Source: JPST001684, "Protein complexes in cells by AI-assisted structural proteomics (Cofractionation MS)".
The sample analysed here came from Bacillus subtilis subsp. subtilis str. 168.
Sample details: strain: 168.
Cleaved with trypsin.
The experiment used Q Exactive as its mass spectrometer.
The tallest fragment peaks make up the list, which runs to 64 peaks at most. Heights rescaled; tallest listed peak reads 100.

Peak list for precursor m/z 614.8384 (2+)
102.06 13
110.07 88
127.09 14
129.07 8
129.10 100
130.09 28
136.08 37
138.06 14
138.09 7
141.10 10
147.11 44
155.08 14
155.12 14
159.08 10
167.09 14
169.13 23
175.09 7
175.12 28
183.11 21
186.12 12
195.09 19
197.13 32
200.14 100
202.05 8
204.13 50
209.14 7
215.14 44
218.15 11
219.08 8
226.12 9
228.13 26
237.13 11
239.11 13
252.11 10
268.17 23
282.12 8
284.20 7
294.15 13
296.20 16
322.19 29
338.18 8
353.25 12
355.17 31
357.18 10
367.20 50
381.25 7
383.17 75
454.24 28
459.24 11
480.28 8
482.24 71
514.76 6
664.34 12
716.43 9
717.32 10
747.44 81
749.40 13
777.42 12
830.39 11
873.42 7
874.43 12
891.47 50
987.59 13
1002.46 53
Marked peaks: 110.07 imm. H, 129.10 y1-H2O, 130.09 y1-NH3, 136.08 imm. Y, 147.11 y1, 186.12 y2-H2O, 204.13 y2, 268.17 PGI internal, 282.12 SGH internal, 284.20 GII internal, 294.15 GHV internal, 355.17 a4, 367.20 y3, 381.25 PGII internal, 383.17 b4, 454.24 a5, 480.28 y4, 482.24 b5, 747.44 y7, 749.40 b8
Leading candidate: TSGHVPGIIYGK, very strong
Modified residues: none; Precursor error: +0.9 ppm; Matched intensity: 50%; Bond coverage: 6 of 11; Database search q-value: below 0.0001; Protein's organism: Bacillus subtilis; Order taken from the database: T1-H4, P6-I8